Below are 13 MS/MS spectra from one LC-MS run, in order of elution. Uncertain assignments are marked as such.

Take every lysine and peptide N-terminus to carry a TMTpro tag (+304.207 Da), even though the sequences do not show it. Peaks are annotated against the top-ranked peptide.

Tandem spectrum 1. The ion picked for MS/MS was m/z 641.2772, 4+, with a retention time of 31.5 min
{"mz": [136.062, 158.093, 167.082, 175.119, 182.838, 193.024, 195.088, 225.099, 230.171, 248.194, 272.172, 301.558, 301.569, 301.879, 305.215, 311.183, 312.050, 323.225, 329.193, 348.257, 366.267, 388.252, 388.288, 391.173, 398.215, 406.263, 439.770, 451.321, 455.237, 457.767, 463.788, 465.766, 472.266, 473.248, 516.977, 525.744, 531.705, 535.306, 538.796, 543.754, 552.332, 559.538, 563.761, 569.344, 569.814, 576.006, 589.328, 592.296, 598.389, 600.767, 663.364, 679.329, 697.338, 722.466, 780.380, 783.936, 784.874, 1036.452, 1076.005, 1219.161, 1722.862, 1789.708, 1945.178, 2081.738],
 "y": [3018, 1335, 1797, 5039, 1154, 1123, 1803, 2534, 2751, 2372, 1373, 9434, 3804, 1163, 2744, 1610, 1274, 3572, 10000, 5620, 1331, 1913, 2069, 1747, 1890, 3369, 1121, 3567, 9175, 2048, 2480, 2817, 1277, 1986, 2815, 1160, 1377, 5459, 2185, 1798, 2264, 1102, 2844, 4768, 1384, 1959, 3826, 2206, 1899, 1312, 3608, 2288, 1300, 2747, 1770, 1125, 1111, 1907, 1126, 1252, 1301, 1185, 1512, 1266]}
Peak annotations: y1 +R 175.119, y3 +PG 329.193, b1 +T 406.263, b2 +E 535.306, b3 +Q 663.364, y1-NH3 158.093, y3-H2O 311.183, y4-H3PO4 398.215, y5-H3PO4 455.237, y6-H3PO4 592.296, y7-H3PO4 679.329, y10-H3PO4 1036.452, cleaved tag 305.215
Peptide: TEQLS[Phospho]PSHYNDQSHGS[Phospho]PGR as its M+1 isotope
Certainty: 65%
Other possibilities: TEQLSPSHY[Phospho]NDQSHGS[Phospho]PGR as its M+1 isotope (15%); TEQLSPS[Phospho]HYNDQSHGS[Phospho]PGR as its M+1 isotope (10%)
The doubt is over which residue is modified.

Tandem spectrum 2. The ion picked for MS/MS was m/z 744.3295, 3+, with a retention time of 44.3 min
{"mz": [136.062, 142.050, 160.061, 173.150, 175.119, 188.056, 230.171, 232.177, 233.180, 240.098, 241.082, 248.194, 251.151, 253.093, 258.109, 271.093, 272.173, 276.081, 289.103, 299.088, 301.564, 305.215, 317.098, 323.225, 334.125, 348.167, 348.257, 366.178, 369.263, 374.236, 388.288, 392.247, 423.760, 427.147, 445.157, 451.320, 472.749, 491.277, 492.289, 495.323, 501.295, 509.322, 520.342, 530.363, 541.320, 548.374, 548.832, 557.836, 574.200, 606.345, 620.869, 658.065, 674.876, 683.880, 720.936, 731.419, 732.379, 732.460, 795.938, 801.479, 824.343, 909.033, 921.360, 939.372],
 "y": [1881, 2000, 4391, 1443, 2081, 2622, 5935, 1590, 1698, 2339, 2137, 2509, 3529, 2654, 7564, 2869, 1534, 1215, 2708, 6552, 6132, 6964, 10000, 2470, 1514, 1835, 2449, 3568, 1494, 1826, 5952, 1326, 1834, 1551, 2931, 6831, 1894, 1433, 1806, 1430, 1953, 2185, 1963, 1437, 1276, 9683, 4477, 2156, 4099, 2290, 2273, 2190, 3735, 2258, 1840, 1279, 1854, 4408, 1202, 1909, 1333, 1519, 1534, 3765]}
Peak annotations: nothing assigned
Peptide: unknown

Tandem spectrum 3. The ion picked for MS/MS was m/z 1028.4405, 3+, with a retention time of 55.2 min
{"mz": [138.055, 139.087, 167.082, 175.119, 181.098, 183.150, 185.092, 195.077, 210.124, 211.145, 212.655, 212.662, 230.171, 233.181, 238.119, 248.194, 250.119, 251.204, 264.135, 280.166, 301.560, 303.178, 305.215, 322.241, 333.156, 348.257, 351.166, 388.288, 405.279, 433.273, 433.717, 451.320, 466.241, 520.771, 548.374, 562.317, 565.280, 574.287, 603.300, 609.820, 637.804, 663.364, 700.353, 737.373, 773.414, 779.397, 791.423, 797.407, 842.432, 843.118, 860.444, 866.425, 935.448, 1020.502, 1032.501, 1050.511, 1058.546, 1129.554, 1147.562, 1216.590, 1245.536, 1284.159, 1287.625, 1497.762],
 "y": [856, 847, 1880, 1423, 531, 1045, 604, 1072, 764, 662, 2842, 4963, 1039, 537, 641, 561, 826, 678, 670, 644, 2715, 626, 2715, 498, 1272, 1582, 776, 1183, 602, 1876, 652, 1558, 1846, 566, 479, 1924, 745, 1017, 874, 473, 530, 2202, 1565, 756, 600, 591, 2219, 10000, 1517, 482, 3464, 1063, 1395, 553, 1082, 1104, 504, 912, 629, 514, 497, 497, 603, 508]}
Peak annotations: y1 +R 175.119, y2 +Q 303.178, y3 +Y 466.241, y4 +H 603.300, y5 +P 700.353, y6 +P 797.407, y10 1245.536, b1 +Q 433.273, b2 +E 562.317, b3 +T 663.364, b4 +Q 791.423, y7-H3PO4 866.425, y7-H3PO4++ 433.717, y9-H3PO4 1050.511, y10-H3PO4 1147.562, y10-H3PO4++ 574.287, b4-H2O 773.414, b5-H3PO4 860.444, b7-H3PO4 1058.546, a1 405.279, internal-SP-H2O 167.082, internal-PL-CO 183.150, internal-SP 185.092, internal-PL 211.145, cleaved tag 305.215
Peptide: QETQS[Phospho]PTM[Oxidation]SPLAS[Phospho]PPSS[Phospho]PPHYQR
Certainty: 60%
Other possibilities: QETQS[Phospho]PTM[Oxidation]S[Phospho]PLASPPSS[Phospho]PPHYQR (25%); QETQSPTM[Oxidation]S[Phospho]PLAS[Phospho]PPSS[Phospho]PPHYQR (10%)
The doubt is over which residue is modified.

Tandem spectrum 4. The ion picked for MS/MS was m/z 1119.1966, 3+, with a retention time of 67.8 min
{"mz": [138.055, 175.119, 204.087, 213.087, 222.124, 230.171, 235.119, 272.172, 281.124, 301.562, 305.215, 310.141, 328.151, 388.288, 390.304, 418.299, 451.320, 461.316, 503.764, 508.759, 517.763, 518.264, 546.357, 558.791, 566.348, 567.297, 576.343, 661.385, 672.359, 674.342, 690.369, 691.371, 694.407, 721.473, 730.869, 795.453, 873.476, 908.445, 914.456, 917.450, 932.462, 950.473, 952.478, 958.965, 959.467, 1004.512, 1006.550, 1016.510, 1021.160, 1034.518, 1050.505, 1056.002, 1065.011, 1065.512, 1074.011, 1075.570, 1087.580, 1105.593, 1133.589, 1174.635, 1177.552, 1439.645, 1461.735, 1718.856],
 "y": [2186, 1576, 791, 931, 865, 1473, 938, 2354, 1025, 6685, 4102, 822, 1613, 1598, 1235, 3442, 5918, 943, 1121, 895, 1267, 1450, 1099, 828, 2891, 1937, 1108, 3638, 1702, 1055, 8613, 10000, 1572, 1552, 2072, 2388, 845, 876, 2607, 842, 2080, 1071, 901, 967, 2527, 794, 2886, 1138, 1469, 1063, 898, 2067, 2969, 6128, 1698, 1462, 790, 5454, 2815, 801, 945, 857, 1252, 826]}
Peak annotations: y1 +K 451.320, y2 +D 566.348, y3 +Q 694.407, y4 +T 795.453, y6 +PN 1006.550, b1 +R 461.316, b2 +D 576.343, b3 +D 691.371, b7 1034.518, b7++ 517.763, b8 +V 1133.589, b8++ 567.297, b11++ +PTE 730.869, y7-H3PO4 1075.570, y8-H3PO4 1174.635, b3-NH3 674.342, b7-H2O 1016.510, b7-H2O++ 508.759, a8 1105.593, internal-PTE-H2O 310.141, internal-PTE 328.151, cleaved tag 305.215, b7++ iso1 518.264
Peptide: RDDGQASVPTEISGTS[Phospho]PVS[Phospho]PNTQDK as its M+1 isotope
Certainty: 70%
Other possibilities: RDDGQASVPTEIS[Phospho]GTSPVS[Phospho]PNTQDK as its M+1 isotope (15%); RDDGQASVPTEISGT[Phospho]SPVS[Phospho]PNTQDK as its M+1 isotope (15%)
The doubt is over which residue is modified.

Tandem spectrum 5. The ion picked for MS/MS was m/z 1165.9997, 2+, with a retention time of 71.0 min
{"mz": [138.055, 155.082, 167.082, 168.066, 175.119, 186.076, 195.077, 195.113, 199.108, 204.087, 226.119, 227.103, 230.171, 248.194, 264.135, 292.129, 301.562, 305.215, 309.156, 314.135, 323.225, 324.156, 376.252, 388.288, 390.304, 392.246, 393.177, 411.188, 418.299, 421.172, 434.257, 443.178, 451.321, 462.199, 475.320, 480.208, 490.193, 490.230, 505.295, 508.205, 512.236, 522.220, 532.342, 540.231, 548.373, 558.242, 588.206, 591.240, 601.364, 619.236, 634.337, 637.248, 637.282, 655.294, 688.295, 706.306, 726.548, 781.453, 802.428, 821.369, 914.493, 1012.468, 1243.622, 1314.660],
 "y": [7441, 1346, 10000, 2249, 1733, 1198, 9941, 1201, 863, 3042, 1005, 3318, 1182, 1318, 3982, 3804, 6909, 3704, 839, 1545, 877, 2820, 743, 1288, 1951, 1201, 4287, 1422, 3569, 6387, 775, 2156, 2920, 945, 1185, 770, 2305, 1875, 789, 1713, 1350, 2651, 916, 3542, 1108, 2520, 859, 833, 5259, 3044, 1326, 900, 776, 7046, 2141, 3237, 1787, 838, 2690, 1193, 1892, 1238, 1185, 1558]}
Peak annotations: y5 558.242, y6 +P 655.294, b1 +L 418.299, b2 +G 475.320, b3 +G 532.342, y2-H2O 227.103, y3-H2O 314.135, y4-H2O 443.178, y5-H2O 540.231, y6-H2O 637.282, y8-H3PO4 821.369, b4-H3PO4 601.364, a1 390.304, internal-PPE 324.156, internal-PPES 411.188, internal-PS[Phospho]PPE 588.206, cleaved tag 305.215
Peptide: LGGS[Phospho]PTNGNSAAPS[Phospho]PPESEP as its M+1 isotope
Certainty: 70%
Other possibilities: LGGSPTNGNS[Phospho]AAPS[Phospho]PPESEP as its M+1 isotope (5%); LGGSPT[Phospho]N[Deamidated]GNS[Phospho]AAPSPPESEP (5%); another sequence or form (20%)

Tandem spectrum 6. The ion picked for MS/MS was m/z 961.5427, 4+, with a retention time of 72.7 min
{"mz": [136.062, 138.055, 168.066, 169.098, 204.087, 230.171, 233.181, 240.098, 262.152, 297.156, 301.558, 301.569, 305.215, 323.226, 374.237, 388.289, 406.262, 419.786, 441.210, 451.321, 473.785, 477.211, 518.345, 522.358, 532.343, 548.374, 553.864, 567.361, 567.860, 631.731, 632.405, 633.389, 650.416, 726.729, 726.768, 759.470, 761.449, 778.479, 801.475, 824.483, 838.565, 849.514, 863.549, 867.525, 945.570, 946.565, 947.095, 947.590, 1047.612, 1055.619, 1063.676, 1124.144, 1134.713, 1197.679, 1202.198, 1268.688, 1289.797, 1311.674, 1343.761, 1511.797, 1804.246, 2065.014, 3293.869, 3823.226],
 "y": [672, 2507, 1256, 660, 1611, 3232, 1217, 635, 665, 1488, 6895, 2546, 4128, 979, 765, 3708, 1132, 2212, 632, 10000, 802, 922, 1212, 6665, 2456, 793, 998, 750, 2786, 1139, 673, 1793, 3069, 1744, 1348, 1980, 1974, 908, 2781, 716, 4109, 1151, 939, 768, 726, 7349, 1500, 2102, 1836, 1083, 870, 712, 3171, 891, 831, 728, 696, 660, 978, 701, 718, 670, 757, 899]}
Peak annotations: y1 +K 451.321, y2 +A 522.358, y3 +Q 650.416, y4 +Q 778.479, y5 +A 849.514, y6 +P 946.565, y6++ 473.785, y7 +T 1047.612, y10 +PAQ 1343.761, b1 +T 406.262, b2 +K 838.565, b2++ 419.786, b4 +PQ 1063.676, b4++ 532.343, b5 +A 1134.713, b5++ 567.860, b10++ 947.095, b10+++ 631.731, y3-H2O 632.405, y3-NH3 633.389, y4-NH3 761.449, internal-AP 169.098, internal-PQA 297.156, internal-PSQQ 441.210, internal-PGTAK 759.470, cleaved tag 305.215, b10++ iso1 947.590
Peptide: TKPQAPGTAKPSQQS[Phospho]PAQTPAQQAK
Certainty: 80%
Other possibilities: TKPQAPGTAKPS[Phospho]QQSPAQTPAQQAK (20%)
The doubt is over which residue is modified.

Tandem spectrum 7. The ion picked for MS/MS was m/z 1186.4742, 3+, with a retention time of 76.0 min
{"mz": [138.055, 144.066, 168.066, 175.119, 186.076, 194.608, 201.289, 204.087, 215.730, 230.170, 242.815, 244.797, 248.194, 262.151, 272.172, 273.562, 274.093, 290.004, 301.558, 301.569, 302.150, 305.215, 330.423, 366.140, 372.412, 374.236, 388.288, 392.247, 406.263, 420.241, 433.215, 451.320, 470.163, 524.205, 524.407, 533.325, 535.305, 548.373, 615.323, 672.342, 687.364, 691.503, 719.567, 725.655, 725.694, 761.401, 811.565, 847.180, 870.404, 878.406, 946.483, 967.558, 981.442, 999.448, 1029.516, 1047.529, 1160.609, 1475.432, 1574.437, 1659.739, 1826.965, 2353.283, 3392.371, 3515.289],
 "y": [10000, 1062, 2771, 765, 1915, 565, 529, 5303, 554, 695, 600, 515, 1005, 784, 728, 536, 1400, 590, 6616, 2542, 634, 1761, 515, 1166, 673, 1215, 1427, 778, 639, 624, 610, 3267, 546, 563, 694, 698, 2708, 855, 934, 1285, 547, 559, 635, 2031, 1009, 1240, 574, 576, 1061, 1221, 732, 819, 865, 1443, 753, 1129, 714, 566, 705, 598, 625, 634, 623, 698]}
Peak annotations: y1 +R 175.119, y2 +S 262.151, y4 +GN 433.215, b1 +T 406.263, b2 +E 535.305, b4 +PE 761.401, b6 +QG 946.483, b7 +T 1047.529, b8 +L 1160.609, y6-H3PO4 615.323, y7-H3PO4 672.342, b7-H2O 1029.516, cleaved tag 305.215
Peptide: TEPEQGTLYS[Phospho]PEQTS[Phospho]LHES[Phospho]EGS[Phospho]LGNSR
Certainty: 20%
Other possibilities: TEPEQGTLY[Phospho]S[Phospho]PEQTSLHES[Phospho]EGS[Phospho]LGNSR (10%); TEPEQGTLY[Phospho]S[Phospho]PEQTS[Phospho]LHESEGS[Phospho]LGNSR (10%); TEPEQGTLY[Phospho]SPEQTS[Phospho]LHES[Phospho]EGS[Phospho]LGNSR (10%); another sequence or form (50%)
The doubt is over which residue is modified.

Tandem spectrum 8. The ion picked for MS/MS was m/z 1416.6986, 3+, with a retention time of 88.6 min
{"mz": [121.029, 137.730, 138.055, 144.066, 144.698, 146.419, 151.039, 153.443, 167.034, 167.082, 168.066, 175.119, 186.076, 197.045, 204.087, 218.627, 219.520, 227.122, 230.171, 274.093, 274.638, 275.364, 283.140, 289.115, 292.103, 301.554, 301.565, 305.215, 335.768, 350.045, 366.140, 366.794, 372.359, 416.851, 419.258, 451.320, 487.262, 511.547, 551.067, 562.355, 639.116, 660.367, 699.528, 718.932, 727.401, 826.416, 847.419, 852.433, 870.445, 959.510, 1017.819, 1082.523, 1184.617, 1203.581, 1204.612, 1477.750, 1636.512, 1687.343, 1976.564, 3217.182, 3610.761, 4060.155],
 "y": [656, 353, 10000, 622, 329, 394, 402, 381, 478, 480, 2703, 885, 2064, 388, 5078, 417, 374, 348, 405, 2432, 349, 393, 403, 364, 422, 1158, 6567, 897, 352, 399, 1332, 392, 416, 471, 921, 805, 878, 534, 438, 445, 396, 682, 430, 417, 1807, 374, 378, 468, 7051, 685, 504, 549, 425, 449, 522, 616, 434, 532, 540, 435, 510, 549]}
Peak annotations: y1 +R 175.119, y5 487.262, y10 870.445, y12 +PD 1082.523, b1 +N 419.258, b4 +GPS 660.367, b7 +PTT 959.510, b9 +PQ 1184.617, y10-H2O 852.433, cleaved tag 305.215
Peptide: NGPSPTTPQTPGPQKES[Phospho]PLS[Phospho]PPTVPDPGGATPGSAR as its M+2 isotope
Certainty: 15%
Other possibilities: NGPSPTTPQT[Phospho]PGPQKESPLS[Phospho]PPTVPDPGGATPGSAR as its M+2 isotope (10%); NGPSPTTPQT[Phospho]PGPQKES[Phospho]PLSPPTVPDPGGATPGSAR as its M+2 isotope (10%); NGPSPTTPQTPGPQKES[Phospho]PLSPPT[Phospho]VPDPGGATPGSAR as its M+2 isotope (5%); another sequence or form (60%)
The doubt is over which residue is modified.

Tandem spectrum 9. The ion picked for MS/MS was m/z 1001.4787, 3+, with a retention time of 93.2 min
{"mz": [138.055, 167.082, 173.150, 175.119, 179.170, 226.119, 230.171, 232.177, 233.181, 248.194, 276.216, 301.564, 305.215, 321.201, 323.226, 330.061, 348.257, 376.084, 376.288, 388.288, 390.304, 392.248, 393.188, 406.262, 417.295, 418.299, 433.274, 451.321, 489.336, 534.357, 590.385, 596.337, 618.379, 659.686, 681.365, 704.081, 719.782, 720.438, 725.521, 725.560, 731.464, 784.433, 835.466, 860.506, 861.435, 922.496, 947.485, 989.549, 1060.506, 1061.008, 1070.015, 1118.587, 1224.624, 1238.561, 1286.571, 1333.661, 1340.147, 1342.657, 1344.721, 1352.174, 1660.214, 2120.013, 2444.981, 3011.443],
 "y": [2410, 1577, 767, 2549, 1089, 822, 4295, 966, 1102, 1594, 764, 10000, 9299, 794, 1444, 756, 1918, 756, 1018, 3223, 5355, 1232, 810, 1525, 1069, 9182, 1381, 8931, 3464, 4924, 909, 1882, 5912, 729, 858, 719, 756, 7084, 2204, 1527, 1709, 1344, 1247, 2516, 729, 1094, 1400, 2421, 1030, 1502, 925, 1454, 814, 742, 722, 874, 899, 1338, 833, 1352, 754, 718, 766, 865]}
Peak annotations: y1 +K 451.321, y3 +WM[Oxidation] 784.433, b1 +I 418.299, b2 +A 489.336, b3 +E 618.379, b4 +L 731.464, b5 +E 860.506, b6 +E 989.549, b7 +E 1118.587, b9++ +RS 681.365, y2-CH4SO 534.357, y3-CH4SO 720.438, y4-CH4SO 835.466, y5-CH4SO 922.496, b17-H3PO4 2120.013, b17-H3PO4++ 1060.506, a1 390.304, a3 590.385, cleaved tag 305.215, b17-H3PO4++ iso1 1061.008
Peptide: IAELEEERSQGSTS[Phospho]NSDWM[Oxidation]K as its M+1 isotope
Certainty: 25%
Other possibilities: IAELEEERSQGSTSNS[Phospho]DWM[Oxidation]K as its M+1 isotope (25%); IAELEEERSQGS[Phospho]TSNSDWM[Oxidation]K as its M+1 isotope (20%); IAELEEERSQGST[Phospho]SNSDWM[Oxidation]K as its M+1 isotope (20%)
The doubt is over which residue is modified.

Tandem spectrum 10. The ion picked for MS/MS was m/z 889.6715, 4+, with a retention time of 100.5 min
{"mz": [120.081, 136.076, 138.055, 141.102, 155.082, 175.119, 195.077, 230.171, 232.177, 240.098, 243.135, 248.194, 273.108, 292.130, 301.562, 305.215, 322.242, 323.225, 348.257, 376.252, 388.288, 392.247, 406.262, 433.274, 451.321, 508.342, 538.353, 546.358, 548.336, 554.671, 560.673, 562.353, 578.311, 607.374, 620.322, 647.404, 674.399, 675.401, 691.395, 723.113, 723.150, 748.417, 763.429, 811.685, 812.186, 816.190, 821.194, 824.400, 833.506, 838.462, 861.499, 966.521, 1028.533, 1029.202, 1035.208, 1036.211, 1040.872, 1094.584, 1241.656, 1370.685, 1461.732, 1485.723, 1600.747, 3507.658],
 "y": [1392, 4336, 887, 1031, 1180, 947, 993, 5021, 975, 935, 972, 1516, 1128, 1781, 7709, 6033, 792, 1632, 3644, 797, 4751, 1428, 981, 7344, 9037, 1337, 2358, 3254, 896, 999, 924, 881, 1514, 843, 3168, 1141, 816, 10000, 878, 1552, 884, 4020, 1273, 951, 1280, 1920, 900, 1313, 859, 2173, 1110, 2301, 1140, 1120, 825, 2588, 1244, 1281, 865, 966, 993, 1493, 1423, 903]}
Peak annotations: y1 +K 451.321, y2 +S 538.353, b1 +Q 433.274, b2 +L 546.358, b3 +E 675.401, b4 +Y 838.462, b5 +Q 966.521, b6 +Q 1094.584, b7 +F 1241.656, b8 +E 1370.685, b9 +D 1485.723, b10 +D 1600.747, y3-H3PO4 607.374, a3 647.404, immonium F 120.081, immonium Y 136.076, cleaved tag 305.215
Peptide: QLEYQQFEDDKLS[Phospho]QRSS[Phospho]S[Phospho]SK
Certainty: 35%
Other possibilities: QLEYQQFEDDKLS[Phospho]QRS[Phospho]SS[Phospho]SK (30%); QLEYQQFEDDKLSQRS[Phospho]S[Phospho]S[Phospho]SK (25%); QLEYQQFEDDKLS[Phospho]QRS[Phospho]S[Phospho]SSK (10%)
The doubt is over which residue is modified.

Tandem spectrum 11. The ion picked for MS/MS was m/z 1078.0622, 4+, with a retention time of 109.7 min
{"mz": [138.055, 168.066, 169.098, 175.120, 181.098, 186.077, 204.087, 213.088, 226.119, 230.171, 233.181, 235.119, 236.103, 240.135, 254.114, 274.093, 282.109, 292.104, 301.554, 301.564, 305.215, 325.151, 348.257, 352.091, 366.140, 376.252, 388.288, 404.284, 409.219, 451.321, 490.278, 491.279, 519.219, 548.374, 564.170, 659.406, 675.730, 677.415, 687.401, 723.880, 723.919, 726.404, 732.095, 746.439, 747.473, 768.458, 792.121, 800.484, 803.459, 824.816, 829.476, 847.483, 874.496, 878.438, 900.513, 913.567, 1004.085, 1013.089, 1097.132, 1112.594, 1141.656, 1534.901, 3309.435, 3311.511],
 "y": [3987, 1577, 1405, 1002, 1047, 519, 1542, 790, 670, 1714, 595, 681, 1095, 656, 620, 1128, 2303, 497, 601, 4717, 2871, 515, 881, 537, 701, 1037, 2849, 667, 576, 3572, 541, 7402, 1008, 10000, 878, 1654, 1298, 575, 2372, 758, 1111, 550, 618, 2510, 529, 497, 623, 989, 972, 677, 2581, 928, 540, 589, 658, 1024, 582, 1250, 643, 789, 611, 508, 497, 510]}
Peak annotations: y1 +K 451.321, y2 +P 548.374, y3 +E 677.415, b1 +A 376.252, b2 +D 491.279, b4 +PV 687.401, b5 +L 800.484, b6 +L 913.567, b8 +NN 1141.656, b13++ 1013.089, b13+++ 675.730, b15++ +PA 1097.132, y3-H2O 659.406, y4-H3PO4 746.439, y5-H3PO4 847.483, b13-H2O++ 1004.085, a1 348.257, internal-PA 169.098, internal-DP 213.088, internal-PAA 240.135, internal-PSS[Phospho] 352.091, internal-PSS[Phospho]PD 564.170, internal-SNLK 747.473, cleaved tag 305.215
Peptide: ADPVLLNNHSNLKPAPTVPAAPSS[Phospho]PDATS[Phospho]EPK as its M+1 isotope
Certainty: 50%
Other possibilities: ADPVLLNNHSNLKPAPTVPAAPS[Phospho]SPDATS[Phospho]EPK as its M+1 isotope (20%); ADPVLLNNHSNLKPAPT[Phospho]VPAAPSSPDATS[Phospho]EPK as its M+1 isotope (10%); another sequence or form (20%)
The doubt is over which residue is modified.

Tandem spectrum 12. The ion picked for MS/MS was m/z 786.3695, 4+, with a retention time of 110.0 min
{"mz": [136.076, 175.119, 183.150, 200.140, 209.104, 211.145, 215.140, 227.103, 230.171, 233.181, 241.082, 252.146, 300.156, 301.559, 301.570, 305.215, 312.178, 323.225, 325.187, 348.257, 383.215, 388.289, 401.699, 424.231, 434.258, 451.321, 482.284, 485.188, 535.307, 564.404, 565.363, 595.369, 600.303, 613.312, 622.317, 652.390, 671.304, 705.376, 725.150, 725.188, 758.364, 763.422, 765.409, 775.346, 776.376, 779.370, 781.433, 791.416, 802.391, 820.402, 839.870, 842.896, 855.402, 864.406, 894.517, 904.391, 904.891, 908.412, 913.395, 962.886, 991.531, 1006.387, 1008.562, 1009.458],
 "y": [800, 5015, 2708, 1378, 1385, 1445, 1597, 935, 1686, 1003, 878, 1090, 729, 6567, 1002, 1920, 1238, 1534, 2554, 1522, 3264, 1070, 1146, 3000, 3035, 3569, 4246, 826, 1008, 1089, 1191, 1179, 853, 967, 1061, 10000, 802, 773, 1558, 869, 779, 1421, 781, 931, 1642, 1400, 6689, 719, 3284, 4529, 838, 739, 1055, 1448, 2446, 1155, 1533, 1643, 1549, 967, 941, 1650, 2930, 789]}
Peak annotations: y1 +R 175.119, y2 +H 312.178, y3 +A 383.215, y4 +V 482.284, y5 +L 595.369, y6 +G 652.390, y7 +E 781.433, y8 +L 894.517, y9 +N 1008.562, b1 +E 434.258, b2 +T 535.307, y7-H2O 763.422, y9-NH3 991.531, b4-H3PO4 705.376, b5-H3PO4 820.402, b9-H3PO4++ 671.304, b13-H3PO4++ 913.395, internal-PL-CO 183.150, internal-AH 209.104, internal-PL 211.145, internal-PE 227.103, internal-LEG 300.156, internal-PLN 325.187, internal-PEEE 485.188, cleaved tag 305.215
Peptide: ETT[Phospho]SDPSRT[Phospho]PEEEPLNLEGLVAHR as its M+1 isotope
Certainty: 40%
Other possibilities: ETTS[Phospho]DPSRT[Phospho]PEEEPLNLEGLVAHR as its M+1 isotope (30%); ETT[Phospho]SDPS[Phospho]RTPEEEPLNLEGLVAHR as its M+1 isotope (15%); ETTS[Phospho]DPS[Phospho]RTPEEEPLNLEGLVAHR as its M+1 isotope (10%)
The doubt is over which residue is modified.

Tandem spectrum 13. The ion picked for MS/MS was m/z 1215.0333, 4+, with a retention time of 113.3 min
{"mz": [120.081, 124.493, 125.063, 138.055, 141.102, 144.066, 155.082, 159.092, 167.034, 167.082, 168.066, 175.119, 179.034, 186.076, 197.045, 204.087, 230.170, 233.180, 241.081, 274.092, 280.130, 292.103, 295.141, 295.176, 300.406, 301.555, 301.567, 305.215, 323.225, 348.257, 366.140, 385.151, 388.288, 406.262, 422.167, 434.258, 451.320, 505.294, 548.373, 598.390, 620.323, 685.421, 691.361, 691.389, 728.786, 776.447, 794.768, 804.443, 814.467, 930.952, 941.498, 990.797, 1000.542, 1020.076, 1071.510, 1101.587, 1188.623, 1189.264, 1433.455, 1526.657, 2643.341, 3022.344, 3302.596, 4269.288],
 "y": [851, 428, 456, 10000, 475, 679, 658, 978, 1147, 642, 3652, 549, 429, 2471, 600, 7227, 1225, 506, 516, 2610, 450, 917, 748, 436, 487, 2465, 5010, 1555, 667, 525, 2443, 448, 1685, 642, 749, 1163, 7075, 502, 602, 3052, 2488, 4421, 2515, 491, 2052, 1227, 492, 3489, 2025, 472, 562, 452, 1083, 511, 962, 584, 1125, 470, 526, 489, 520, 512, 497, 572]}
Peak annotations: y1 +K 451.320, y2 +F 598.390, y3 +S 685.421, y4 +E 814.467, y5 +W 1000.542, y6 +T 1101.587, y7 +S 1188.623, b1 +E 434.258, b2 +A 505.294, b3 +D 620.323, b4 +A 691.361, b5 +L 804.443, a1 406.262, a5 776.447, immonium F 120.081, immonium W 159.092, cleaved tag 305.215
Peptide: EADALPASTQEQDQAHGSSS[Phospho]PEPAGS[Phospho]PSEGEGVSTWESFK as its M+1 isotope
Certainty: 10%
Other possibilities: EADALPAS[Phospho]TQEQDQAHGSSS[Phospho]PEPAGSPSEGEGVSTWESFK as its M+1 isotope (10%); EADALPAS[Phospho]TQEQDQAHGSSSPEPAGS[Phospho]PSEGEGVSTWESFK as its M+1 isotope (10%); EADALPAST[Phospho]QEQDQAHGSSS[Phospho]PEPAGSPSEGEGVSTWESFK as its M+1 isotope (5%); another sequence or form (65%)
The doubt is over which residue is modified.

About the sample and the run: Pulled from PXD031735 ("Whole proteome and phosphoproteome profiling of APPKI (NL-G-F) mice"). Source organism: Mus musculus. Brain proteome and phosphoproteome of APP knock-in (NL-G-F) mice were profiled with TMT labelling and compared with wild type controls to understand molecular changes in amyloid pathology. Sample details: material: brain. The enzyme used for digestion was trypsin. Recorded with HCD fragmentation (instrument: Q Exactive HF).